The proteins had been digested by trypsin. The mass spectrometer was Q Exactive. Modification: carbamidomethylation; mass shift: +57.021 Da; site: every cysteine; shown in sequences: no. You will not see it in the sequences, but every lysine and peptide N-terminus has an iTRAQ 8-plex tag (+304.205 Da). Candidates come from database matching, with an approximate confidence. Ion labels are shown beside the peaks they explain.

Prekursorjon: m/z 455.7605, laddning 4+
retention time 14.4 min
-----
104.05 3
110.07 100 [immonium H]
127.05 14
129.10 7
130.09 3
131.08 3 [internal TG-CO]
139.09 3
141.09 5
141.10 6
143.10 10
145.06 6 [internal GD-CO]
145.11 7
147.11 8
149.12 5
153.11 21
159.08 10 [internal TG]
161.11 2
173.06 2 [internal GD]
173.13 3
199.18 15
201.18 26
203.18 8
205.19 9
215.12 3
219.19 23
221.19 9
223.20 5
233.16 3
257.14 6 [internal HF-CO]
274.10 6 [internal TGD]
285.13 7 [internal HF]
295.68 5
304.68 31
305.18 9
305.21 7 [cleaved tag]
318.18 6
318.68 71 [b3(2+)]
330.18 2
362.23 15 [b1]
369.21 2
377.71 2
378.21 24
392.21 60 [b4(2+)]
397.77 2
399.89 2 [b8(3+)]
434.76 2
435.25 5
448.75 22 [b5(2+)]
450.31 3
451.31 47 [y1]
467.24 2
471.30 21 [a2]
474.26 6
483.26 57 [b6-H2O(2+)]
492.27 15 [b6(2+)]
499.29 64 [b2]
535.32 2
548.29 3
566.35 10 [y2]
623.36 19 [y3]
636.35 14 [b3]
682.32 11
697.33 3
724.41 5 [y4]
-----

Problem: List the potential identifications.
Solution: GHHFLSITGDK (secure, 99%)

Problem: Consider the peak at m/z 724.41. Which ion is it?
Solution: The m/z 724.41 peak is y4, meaning the last 4 residues (TGDK), charge 1+.